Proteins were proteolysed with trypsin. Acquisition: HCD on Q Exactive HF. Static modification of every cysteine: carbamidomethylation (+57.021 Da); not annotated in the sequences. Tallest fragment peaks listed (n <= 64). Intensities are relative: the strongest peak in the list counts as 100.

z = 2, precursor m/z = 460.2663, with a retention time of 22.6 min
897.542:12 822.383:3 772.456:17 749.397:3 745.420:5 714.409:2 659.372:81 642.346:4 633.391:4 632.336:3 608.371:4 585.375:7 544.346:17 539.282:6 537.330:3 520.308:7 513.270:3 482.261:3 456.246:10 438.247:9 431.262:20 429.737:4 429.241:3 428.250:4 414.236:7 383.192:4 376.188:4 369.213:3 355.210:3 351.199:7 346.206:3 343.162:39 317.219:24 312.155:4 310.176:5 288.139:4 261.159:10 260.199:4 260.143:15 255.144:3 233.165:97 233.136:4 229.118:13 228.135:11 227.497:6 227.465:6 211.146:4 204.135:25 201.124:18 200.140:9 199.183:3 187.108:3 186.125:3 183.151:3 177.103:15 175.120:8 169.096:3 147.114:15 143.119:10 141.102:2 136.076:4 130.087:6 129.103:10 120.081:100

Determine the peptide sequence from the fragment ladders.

Converting the precursor at m/z 460.2663 (2+) to neutral mass gives 918.518 Da.

y ladder, starting at 19.018 for water plus a proton, read from the C-terminus:
y1 147.114: +128.096 = K
y2 204.135: +57.021 = G
y3 317.219: +113.084 = L/I
y4 431.262: +114.043 = N
y5 544.346: +113.084 = L/I
y6 659.372: +115.026 = D
y7 772.456: +113.084 = L/I
Step from the last y ion to MH+: 147.07 = F

b series, read from the N-terminus, beginning at a proton (1.007):
b2 261.159: +260.152 = a gap that may be F + L/I (this step gives no order)
b3 376.188: +115.029 = D

It matches FIDINLGK, which is 918.517 Da by calculation. Caveat: nothing in these steps tells L from I.

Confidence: very high
Peak identities:
120.081 imm F
129.103 y1-H2O
130.087 y1-NH3
147.114 y1
186.125 y2-H2O
187.108 y2-NH3
200.140 internal-IN-CO
201.124 internal-ID-CO
204.135 y2
228.135 internal-IN
229.118 internal-ID
233.165 a2
261.159 b2
317.219 y3
343.162 internal-DIN
376.188 b3
414.236 y4-NH3
431.262 y4
456.246 internal-IDIN
544.346 y5
642.346 y6-NH3
659.372 y6
772.456 y7